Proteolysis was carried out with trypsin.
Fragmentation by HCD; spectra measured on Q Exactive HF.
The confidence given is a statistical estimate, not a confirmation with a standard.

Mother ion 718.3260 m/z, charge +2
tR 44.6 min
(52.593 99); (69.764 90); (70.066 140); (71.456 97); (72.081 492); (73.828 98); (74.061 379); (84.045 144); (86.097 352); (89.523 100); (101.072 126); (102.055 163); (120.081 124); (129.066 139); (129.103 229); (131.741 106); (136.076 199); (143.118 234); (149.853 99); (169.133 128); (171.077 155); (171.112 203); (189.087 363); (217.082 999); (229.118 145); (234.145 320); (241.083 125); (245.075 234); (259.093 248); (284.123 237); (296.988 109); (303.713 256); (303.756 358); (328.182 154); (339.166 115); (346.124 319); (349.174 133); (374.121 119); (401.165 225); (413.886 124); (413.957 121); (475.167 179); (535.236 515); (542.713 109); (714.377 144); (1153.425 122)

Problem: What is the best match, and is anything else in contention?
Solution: TDEEVDLVADDSK
P(correct): 99%
Alternative assignments: none found

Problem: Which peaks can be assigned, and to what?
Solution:
  72.081 Imm-V
  74.061 a1
  84.045 Imm-E-H2O
  86.097 Imm-L/I
  102.055 Imm-E
  129.103 y1-H2O
  143.118 internal VA-CO
  171.112 internal VA
  189.087 a2
  217.082 b2
  229.118 internal EV
  234.145 y2
  241.083 internal EE-H2O
  245.075 internal DE
  259.093 internal EE
  346.124 b3
  349.174 y3
  374.121 internal DEE
  401.165 internal VADD
  475.167 b4
  535.236 y5

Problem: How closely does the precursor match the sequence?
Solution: The theoretical m/z is 718.3254, which gives an error of +0.9 ppm.

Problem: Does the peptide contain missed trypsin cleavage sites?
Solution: Zero.

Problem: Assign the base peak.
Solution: m/z 217.082 = b2; the first 2 residues (TD), charge 1+.